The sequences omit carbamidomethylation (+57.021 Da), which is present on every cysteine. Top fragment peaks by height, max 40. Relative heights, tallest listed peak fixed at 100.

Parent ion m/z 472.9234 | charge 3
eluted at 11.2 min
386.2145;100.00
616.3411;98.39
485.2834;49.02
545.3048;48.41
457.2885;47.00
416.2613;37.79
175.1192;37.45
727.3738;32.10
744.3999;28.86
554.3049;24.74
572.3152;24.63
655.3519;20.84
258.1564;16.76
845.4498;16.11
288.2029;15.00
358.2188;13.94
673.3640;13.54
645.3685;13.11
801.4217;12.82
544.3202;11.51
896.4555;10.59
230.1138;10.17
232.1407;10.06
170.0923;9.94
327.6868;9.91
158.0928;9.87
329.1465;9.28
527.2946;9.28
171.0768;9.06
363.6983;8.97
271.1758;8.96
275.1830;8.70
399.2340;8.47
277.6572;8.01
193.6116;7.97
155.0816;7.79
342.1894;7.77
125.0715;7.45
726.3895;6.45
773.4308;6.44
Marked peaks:
158.09: y1-NH3
175.12: y1
193.61: b3^2+
230.11: int. TQ
258.16: b2
271.18: y2-NH3
277.66: b5-H2O^2+
288.20: y2
329.15: int. QAE
358.22: a3
363.70: y6-H2O^2+
386.21: b3
399.23: y3-NH3
416.26: y3
457.29: a4
485.28: b4
527.29: y4-H2O
544.32: a5
545.30: y4
554.30: b5-H2O
572.32: b5
616.34: y5
645.37: a6
655.35: b6-H2O
673.36: b6
726.39: y6-H2O
727.37: y6-NH3
744.40: y6
773.43: a7
801.42: b7
845.45: y7
Ranked matches:
  RTQVSTQAEQLR - 99%
Modifications: none | Molecular formula: C57H101N21O21 | Error: +0.2 ppm | Matched intensity: 90% | Cleavages seen: 10 of 11 | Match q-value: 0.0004 | Protein: Apolipoprotein A-IV (APOA4, P06727) | Protein positions: 143-154 | Taxon: Homo sapiens | Order not fixed by the main ion series: R1-T2

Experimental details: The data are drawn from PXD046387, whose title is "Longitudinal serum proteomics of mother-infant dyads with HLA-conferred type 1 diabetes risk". Sample from Homo sapiens. Sample details: material: serum; clinical group: HLA-conferred type 1 diabetes risk. The digest was prepared with trypsin. Instrument: Q Exactive HF; fragmentation: HCD.